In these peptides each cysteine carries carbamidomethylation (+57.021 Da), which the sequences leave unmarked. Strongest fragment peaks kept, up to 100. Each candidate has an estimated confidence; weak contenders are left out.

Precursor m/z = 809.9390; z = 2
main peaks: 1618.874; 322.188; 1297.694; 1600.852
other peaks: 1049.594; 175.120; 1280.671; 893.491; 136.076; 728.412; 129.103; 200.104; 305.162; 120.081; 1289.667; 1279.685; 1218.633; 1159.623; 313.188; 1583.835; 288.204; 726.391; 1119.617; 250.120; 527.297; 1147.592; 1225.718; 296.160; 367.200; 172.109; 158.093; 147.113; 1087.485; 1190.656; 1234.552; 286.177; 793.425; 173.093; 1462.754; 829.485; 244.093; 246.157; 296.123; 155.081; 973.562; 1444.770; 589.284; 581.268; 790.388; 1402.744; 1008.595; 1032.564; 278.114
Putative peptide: QALAADRPFVIDFR
P(correct): 90%
Modifications: none
Formula: C74H115N21O20
Matched intensity: 80%
Bonds covered: 6 of 13
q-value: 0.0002
Organism: Streptomyces rimosus
Neutral mass: 1617.863 Da
Residues whose order the peaks leave open: Q1-A2, A4-D6, P8-D12
Matched peaks: 120.081 (immonium F), 158.093 (y1-NH3), 172.109 (a2), 175.120 (y1), 200.104 (b2), 296.160 (b3-NH3), 305.162 (y2-NH3), 313.188 (b3), 322.188 (y2), 367.200 (b4-NH3), 726.391 (b7), 893.491 (y7), 1032.564 (y8-NH3), 1049.594 (y8), 1147.592 (y9-NH3), 1218.633 (y10-NH3), 1279.685 (b12-H2O), 1280.671 (b12-NH3), 1289.667 (y11-NH3), 1297.694 (b12), 1402.744 (y12-NH3), 1444.770 (b13), 1618.874 (precursor)

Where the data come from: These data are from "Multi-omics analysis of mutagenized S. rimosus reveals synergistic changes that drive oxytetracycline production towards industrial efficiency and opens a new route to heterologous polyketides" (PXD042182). Species: Streptomyces rimosus subsp. rimosus. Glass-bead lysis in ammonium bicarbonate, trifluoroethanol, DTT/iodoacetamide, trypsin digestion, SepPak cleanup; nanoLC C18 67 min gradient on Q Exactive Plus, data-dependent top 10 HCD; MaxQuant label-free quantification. Recorded for this sample: material: cells. Enzymatic digestion was performed using trypsin. Fragment m/z values are singly charged equivalents where a charge could be assigned, and as recorded otherwise.